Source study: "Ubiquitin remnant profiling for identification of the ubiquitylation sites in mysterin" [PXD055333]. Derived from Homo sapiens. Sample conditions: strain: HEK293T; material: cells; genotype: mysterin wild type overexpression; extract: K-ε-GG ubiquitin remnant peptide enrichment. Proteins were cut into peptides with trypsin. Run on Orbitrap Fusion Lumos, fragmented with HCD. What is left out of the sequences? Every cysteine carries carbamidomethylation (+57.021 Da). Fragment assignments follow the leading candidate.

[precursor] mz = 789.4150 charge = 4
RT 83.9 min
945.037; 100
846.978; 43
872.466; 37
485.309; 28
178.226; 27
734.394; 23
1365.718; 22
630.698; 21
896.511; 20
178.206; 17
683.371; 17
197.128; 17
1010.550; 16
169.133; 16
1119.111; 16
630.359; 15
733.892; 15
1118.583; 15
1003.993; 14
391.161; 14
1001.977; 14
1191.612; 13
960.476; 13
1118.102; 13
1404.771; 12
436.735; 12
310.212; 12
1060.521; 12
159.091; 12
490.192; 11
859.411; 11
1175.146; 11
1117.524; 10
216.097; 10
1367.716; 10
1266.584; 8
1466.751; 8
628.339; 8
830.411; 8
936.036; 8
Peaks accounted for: y4 (485.309), y11 (1365.718), y11^2 (683.371), y12^2 +T (733.892), y14^2 +IL (846.978), y15^2 +V (896.511), y16^2 +P (945.037), y16^3 (630.359), y17^2 +M (1010.550), y19^2 +SQ (1118.102), b11 (1266.584), y16-H2O^2 (936.036), b5-H2O (490.192), b10-H2O (1117.524), int PV-CO (169.133), int PV (197.128), int SQ (216.097), int PVI (310.212), y16^3 iso1 (630.698), y12^2 iso1 (734.394)
Plausible peptides: {"ESGYAGK(+114.04)ISQMPVILTPLHFDRDPLQK": "fairly high, 90%"}
Molecular formula: C141H224N38O42S
Theoretical neutral mass: 3153.6281 Da
Backbone bonds with an ion: 8 of 26
Protein: GMP synthase [glutamine-hydrolyzing] (GMPS, P49915)
Observed mass: 3153.631 Da
Order not fixed by the main ion series: E1-I8, S9-Q10, P17-D23, P24-K27